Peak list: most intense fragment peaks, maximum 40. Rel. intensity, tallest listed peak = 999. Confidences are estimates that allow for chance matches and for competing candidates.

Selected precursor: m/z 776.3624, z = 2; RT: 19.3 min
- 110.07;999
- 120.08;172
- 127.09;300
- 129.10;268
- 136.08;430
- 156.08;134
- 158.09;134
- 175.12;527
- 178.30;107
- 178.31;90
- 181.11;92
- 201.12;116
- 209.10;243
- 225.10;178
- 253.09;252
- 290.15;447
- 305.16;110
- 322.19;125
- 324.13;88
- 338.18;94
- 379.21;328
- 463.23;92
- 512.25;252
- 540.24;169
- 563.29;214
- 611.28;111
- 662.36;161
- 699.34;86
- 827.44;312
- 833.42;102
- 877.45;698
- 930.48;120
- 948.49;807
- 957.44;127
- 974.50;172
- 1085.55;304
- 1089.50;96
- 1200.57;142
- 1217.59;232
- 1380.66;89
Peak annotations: {"immonium H": 110.07, "immonium F": 120.08, "y(1)-NH3": 158.09, "y(1)": 175.12, "y(2)-NH3": 305.16, "y(2)": 322.19, "int. DHA": 324.13, "a(5)": 512.25, "b(5)": 540.24, "y(5)-CH4SO": 563.29, "b(6)": 611.28, "y(6)-CH4SO": 662.36, "y(8)-CH4SO": 877.45, "y(9)-CH4SO": 948.49, "y(10)-CH4SO": 1085.55, "y(11)-CH4SO": 1200.57}
Peptide: SSLDHATNVGTM[Oxidation]FR - 0.70 / other - 0.30

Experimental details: The sample derives from Scylla paramamosain. The proteins had been digested by trypsin. Fragment spectra were generated by HCD and measured on Orbitrap Fusion Lumos.